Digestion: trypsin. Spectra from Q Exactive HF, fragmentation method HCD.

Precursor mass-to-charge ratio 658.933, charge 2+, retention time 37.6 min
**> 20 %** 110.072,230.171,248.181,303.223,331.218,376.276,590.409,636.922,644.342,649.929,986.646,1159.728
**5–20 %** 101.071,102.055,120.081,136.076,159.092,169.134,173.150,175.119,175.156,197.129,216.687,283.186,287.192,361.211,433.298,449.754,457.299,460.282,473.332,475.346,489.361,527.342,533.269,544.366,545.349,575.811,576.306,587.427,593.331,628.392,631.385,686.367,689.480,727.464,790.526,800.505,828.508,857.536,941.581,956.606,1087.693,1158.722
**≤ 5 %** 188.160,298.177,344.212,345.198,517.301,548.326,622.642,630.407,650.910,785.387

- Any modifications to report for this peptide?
  Yes, record a TMT 6/10/11-plex tag on the N-terminus and a TMT 6/10/11-plex tag on K8.

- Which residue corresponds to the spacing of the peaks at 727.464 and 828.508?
  Difference 101.044, in line with threonine (T) (residue mass 101.048).

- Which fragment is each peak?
  331.22 b1, 230.17 intact tag, 986.65 y7, 376.28 y1, 303.22 a1, 590.41 y3, 649.93 p-H2O++, 790.53 y5, 489.36 y2, 689.48 y4, 527.34 b3, 628.39 b4, 828.51 b6, 727.46 b5, 169.13 int(PV-CO), 941.58 b7, 197.13 int(PV), 800.51 a6, 298.18 int(PVT)

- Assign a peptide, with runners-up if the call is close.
  [TMT6plex]-TPVTVTLK[TMT6plex] 0.99

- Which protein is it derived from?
  Hypoxia up-regulated protein 1 (Hyou1, Q63617), residues 68 to 75.

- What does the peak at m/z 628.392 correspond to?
  Ion b4 is the peak at m/z 628.392: the first 4 residues (TPVT), charge 1+.